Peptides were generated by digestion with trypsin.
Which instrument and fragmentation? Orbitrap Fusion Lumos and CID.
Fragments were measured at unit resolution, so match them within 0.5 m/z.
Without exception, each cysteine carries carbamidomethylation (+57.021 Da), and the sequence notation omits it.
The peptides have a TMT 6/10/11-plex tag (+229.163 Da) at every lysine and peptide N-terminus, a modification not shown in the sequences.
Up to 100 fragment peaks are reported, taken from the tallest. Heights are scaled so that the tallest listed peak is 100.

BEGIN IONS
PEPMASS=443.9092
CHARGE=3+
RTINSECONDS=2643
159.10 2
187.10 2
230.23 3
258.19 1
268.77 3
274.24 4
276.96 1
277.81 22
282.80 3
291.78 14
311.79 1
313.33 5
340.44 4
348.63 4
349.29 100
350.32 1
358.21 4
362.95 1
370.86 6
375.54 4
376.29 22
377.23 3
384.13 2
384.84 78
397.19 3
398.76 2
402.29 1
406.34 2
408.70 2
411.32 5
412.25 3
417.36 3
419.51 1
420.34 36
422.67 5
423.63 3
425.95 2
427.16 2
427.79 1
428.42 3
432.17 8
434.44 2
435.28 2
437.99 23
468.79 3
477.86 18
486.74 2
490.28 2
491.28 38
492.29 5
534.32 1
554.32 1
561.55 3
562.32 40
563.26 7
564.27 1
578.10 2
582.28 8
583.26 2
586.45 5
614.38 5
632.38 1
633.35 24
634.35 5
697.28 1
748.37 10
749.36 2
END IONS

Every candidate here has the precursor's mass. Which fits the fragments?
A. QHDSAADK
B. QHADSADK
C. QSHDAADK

C fits best.

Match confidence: 99%
Ion assignments:
349.29,b4++
384.84,b5++
562.32,y3+
491.28,y2+
420.34,b6++
633.35,y4+
437.99,precursor-H2O+++
376.29,y1+
477.86,b7++ or y7-H2O++
291.78,b3++
748.37,y5+
582.28,b3+
563.26,y3+ iso1
492.29,y2+ iso1
634.35,y4+ iso1
377.23,y1+ iso1
749.36,y5+ iso1
583.26,b3+ iso1